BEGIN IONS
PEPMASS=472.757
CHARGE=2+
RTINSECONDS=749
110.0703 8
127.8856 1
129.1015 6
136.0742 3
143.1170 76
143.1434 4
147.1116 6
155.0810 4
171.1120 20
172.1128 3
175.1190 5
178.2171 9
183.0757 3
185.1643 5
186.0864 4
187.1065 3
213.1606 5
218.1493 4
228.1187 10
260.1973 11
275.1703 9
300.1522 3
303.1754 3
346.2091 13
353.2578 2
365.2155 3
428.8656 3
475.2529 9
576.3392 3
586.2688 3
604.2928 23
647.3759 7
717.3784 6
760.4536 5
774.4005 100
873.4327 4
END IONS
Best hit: AVGLEEAGAK
Est. probability: 99%
Mods: none
Formula: C40H69N11O15
Cleavages seen: 8 of 9
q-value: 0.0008
Protein: Uncharacterized protein (I4F81_010684, A0ACC3CDZ8)
Position in protein: 246-255
Observed mass: 943.499 Da
What each peak is: y1 at 147.1116; y2 at 218.1493; y3 at 275.1703; y4 at 346.2091; y5 at 475.2529; y6 at 604.2928; y7 at 717.3784; y8 at 774.4005; b2 at 171.1120; y1-H2O at 129.1015; a2 at 143.1170; internal GLE at 300.1522

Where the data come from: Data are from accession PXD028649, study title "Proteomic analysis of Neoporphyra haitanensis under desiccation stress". The biological source of the sample is Pyropia haitanensis. Sample conditions: material: thalli; treatment: hydrated (control). Cleaved with trypsin. Spectra were recorded on Orbitrap Fusion Lumos using HCD fragmentation.